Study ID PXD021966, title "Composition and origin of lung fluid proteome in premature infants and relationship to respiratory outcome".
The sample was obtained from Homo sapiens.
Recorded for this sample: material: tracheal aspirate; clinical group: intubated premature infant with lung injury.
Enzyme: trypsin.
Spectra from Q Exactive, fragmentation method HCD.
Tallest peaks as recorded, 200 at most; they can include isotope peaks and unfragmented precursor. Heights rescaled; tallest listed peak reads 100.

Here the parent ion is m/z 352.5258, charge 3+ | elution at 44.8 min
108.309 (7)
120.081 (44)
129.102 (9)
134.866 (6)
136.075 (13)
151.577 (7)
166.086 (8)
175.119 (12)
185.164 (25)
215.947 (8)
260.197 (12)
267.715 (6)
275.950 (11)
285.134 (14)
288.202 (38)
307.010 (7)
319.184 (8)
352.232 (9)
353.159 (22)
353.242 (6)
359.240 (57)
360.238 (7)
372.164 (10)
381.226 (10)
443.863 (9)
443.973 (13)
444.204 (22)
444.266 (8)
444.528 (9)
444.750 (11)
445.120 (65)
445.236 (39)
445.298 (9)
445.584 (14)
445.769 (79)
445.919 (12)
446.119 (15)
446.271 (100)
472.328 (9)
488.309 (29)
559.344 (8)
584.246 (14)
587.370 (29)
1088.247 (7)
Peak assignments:
- 175.12: y1 +R
- 288.20: y2 +I
- 359.24: y3 +A
- 472.33: y4 +L
- 285.13: b2 +FH
- 372.16: b3 +S
- 584.25: b5 +PD
- 120.08: imm(F)
Proposed sequence: FHSPDLAIR, probability 99%
Formula: C48H74N14O13
Monoisotopic mass: 1054.5560 Da
Bond coverage: 6 of 8
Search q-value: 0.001
Neutral mass: 1054.556 Da
Termini: one end was not made by the enzyme
Order not fixed by the main ion series: F1-H2, P4-D5